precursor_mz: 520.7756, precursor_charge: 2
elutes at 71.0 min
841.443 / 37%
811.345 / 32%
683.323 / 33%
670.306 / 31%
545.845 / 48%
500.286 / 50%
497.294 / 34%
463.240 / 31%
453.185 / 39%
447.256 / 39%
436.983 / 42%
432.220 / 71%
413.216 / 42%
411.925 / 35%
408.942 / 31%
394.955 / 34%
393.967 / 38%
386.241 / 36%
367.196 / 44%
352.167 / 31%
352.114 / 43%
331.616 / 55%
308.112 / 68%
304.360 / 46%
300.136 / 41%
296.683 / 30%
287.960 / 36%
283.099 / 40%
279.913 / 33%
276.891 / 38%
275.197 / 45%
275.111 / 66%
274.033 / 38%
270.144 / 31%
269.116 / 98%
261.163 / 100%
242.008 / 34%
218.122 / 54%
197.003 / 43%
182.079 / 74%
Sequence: FLGNQVLSY (good)
Mods: none; Formula: C49H73N11O14; Calculated monoisotopic mass: 1039.5338 Da; Error: +2.7 ppm; Bonds covered: 4 of 8; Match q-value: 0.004; Protein: Laminin subunit gamma-1 (Lamc1, P02468); Protein's organism: Mus musculus; Precursor neutral mass: 1039.537 Da; Specificity: one end was not made by the enzyme; Order not fixed by the main ion series: F1-L2, G3-N4, Q5-L7
Peak identities: 182.079 is y1, 261.163 is b2, 269.116 is y2, 413.216 is LGNQ internal, 432.220 is b4, 841.443 is b8-H2O

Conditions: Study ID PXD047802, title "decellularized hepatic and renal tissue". The sample comes from Mus musculus. Proteins were cut into peptides with trypsin. Instrument: impact II.